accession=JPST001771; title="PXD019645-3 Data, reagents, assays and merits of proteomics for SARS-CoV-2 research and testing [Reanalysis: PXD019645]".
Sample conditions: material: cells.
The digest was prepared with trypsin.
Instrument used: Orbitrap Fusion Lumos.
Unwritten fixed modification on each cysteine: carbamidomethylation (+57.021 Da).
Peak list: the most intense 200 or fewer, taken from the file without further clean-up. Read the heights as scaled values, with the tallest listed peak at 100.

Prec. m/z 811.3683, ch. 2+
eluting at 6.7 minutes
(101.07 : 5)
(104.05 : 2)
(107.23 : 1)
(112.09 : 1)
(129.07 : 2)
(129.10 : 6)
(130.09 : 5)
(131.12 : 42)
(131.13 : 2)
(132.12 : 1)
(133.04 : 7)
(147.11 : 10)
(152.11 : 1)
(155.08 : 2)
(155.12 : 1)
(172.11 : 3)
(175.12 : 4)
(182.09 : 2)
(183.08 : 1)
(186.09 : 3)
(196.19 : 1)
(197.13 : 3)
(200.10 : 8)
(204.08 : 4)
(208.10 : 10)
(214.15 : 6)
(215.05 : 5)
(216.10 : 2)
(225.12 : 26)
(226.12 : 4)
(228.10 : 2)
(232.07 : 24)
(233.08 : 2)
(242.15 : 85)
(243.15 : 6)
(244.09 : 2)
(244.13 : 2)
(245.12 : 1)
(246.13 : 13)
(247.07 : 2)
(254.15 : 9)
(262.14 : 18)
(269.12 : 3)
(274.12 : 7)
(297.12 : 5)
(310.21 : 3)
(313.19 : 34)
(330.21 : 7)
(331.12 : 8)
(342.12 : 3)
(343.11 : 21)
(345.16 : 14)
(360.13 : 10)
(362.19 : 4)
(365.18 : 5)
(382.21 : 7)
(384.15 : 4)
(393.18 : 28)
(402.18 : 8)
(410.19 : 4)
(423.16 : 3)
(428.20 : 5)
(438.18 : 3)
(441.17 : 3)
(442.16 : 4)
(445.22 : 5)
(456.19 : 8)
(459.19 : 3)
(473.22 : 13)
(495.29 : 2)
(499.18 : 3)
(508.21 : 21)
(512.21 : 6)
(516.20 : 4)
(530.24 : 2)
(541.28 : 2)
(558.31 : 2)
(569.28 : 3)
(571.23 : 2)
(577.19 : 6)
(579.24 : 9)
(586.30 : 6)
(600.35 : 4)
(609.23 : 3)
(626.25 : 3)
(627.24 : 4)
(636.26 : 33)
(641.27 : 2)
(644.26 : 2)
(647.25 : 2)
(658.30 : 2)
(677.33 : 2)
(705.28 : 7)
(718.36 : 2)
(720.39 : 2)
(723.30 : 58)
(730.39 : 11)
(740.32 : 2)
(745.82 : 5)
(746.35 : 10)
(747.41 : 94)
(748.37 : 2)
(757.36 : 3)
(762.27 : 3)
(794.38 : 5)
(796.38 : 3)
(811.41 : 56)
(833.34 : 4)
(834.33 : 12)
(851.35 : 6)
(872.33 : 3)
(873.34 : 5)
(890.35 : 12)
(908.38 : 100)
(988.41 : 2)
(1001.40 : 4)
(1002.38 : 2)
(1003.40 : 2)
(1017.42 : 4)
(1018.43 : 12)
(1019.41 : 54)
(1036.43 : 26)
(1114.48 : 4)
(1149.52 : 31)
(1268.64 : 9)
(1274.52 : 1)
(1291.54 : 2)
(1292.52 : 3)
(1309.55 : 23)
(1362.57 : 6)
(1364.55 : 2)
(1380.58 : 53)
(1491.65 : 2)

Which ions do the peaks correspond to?
147.11 is y1 +K | 262.14 is y2 +D | 393.18 is y3 +M | 508.21 is y4 +D | 579.24 is y5 +A | 636.26 is y6 +G | 723.30 is y7 +S | 851.35 is y8 +Q | 908.38 is y9 +G | 1036.43 is y10 +Q | 1149.52 is y11 +L | 1309.55 is y12 +C | 1380.58 is y13 +A | 242.15 is b2 +LQ | 313.19 is b3 +A | 473.22 is b4 +C | 586.30 is b5 +L | 129.10 is y1-18 | 130.09 is y1-17 | 244.13 is y2-18 | 705.28 is y7-18 | 833.34 is y8-18 | 834.33 is y8-17 | 1018.43 is y10-18 | 1019.41 is y10-17 | 1291.54 is y12-18 | 1292.52 is y12-17 | 1362.57 is y13-18 | 745.82 is y14-18^2 | 225.12 is b2-17 | 456.19 is b4-17 | 569.28 is b5-17 | 214.15 is a2 | 445.22 is a4 | 558.31 is a5 | 129.07 is int GA | 172.11 is int QA-28 | 186.09 is int QG | 200.10 is int QA | 204.08 is int AC-28 | 216.10 is int QS | 232.07 is int AC | 244.09 is int GAD | 246.13 is int CL-28 | 247.07 is int DM | 274.12 is int CL | 331.12 is int SGAD | 345.16 is int ACL | 360.13 is int QAC | 402.18 is int CLQ | 101.07 is imm. Q | 104.05 is imm. M | 133.04 is imm. C(cam) | 233.08 is int AC+i | 243.15 is b2+i

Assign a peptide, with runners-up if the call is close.
1. LQACLQGQSGADMDK | almost certain

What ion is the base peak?
m/z 908.38 = y9; the last 9 residues (GQSGADMDK), charge 1+.

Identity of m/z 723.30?
The peak at m/z 723.30 comes from y7, that is, the last 7 residues (SGADMDK), charge 1+.